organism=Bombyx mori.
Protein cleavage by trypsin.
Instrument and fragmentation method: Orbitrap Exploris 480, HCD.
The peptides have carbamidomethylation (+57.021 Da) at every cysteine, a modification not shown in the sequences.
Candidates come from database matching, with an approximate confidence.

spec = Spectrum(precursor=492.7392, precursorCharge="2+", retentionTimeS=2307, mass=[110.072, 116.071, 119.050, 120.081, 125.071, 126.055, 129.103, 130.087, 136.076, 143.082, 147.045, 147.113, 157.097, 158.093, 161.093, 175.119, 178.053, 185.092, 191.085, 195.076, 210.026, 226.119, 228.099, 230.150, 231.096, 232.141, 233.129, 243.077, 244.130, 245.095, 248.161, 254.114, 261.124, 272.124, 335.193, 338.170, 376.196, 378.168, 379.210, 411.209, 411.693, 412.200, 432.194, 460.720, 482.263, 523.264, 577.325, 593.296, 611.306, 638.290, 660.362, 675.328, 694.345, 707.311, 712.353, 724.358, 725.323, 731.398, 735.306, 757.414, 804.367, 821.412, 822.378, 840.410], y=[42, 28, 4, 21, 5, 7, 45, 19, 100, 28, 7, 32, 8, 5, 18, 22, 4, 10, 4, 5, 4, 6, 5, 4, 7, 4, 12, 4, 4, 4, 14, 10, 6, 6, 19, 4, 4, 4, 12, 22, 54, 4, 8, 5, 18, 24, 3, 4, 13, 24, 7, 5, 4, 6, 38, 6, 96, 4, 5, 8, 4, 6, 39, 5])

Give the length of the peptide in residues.
A total of 8 residues.

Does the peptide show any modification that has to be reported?
Yes, the peptide bears oxidation on M3.

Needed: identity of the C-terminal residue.
Lysine, written K.

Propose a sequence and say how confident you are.
  YPM[+15.9949]ETSLK	good, 95%

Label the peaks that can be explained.
129.103 y1-H2O
130.087 y1-NH3
136.076 imm Y
147.113 y1
233.129 a2
261.124 b2
379.210 y7-CH4SO++
411.209 y7++
577.325 y5
660.362 y6-CH4SO
724.358 y6
757.414 y7-CH4SO
821.412 y7
Likely interfering peptide: YPSDFNSR, 2+, precursor 493.22. Ions: y1 175.119, y3 376.196, y4 523.264, y5 638.290, y6 725.323, y7 822.378